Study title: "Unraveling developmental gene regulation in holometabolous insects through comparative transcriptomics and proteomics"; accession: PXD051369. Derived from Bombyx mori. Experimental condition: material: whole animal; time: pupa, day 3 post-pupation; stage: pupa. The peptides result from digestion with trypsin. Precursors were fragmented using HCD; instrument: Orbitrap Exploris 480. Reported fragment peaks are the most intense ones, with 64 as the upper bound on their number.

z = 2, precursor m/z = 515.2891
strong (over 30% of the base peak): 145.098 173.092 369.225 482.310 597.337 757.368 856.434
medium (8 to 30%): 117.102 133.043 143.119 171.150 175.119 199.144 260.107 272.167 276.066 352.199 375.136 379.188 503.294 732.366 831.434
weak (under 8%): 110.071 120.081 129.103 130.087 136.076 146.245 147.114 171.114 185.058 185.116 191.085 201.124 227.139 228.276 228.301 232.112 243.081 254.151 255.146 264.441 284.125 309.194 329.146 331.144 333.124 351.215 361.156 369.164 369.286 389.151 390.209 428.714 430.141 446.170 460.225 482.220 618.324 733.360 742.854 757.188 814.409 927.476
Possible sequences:
- VVVNDLGSAR	99%
Calculated monoisotopic mass: 1028.5615 Da
Precursor mass error: +2.1 ppm
Intensity explained: 15%
Protein's organism: Bombyx mori
Residues the ladder does not order: G7-A9
Peaks accounted for: 171.150 is a2; 175.119 is y1; 199.144 is b2; 390.209 is y4; 503.294 is y5; 618.324 is y6; 732.366 is y7; 814.409 is y8-NH3; 831.434 is y8
Likely interfering peptide: TAVC(+57.02)DIPPR [z=2] - 173.092 is b2; 369.225 is y3; 482.310 is y4; 597.337 is y5; 757.368 is y6; 856.434 is y7; 927.476 is y8